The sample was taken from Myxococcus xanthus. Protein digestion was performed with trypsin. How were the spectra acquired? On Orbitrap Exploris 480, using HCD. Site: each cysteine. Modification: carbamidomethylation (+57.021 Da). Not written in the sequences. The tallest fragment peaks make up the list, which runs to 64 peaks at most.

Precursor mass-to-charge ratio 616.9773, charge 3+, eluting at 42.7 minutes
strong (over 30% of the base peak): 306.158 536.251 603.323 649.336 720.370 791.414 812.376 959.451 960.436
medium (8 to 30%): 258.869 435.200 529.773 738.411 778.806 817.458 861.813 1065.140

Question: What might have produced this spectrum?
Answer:
1) APANLTEDFVAALTEMR, probability 0.99

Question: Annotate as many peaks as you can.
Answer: y2+ = 306.16 | y3+ = 435.20 | y4+ = 536.25 | y5+ = 649.34 | y6+ = 720.37 | y7+ = 791.41 | b8+ = 812.38 | b9+ = 959.45

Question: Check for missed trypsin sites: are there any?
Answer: No missed sites.

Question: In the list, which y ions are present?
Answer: y2, y3, y4, y5, y6 and y7.